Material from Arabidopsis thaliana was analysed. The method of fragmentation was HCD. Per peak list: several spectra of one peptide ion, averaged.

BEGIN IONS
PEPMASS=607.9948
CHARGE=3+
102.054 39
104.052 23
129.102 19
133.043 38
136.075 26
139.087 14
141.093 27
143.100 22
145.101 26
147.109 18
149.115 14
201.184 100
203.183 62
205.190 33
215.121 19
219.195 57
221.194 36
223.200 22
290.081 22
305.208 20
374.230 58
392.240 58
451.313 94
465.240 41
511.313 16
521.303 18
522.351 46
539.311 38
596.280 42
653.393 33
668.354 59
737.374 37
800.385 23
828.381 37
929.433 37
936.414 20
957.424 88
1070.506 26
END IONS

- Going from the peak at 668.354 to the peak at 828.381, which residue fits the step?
  The gap is 160.027, which matches cysteine (C) with carbamidomethylation, residue mass 160.031.

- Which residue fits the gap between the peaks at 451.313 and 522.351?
  The peaks are 71.038 apart, matching alanine (A) with residue mass 71.037.

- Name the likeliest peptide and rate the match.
  (+304.21)-SFQ(+0.98)C(+57.02)ELVMAK(+304.21) 99%

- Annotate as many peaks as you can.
  y_1 (451.313), b_5 (957.424), b_3 (668.354), b_1 (392.240), y_2 (522.351), imm E (102.054), b_2 (539.311), imm C(cam) (133.043), b_4 (828.381), a_5 (929.433), y_3 (653.393), b_6 (1070.506), a_4 (800.385), imm M (104.052), tag ion (305.208), b_2-H2O (521.303), a_2 (511.313)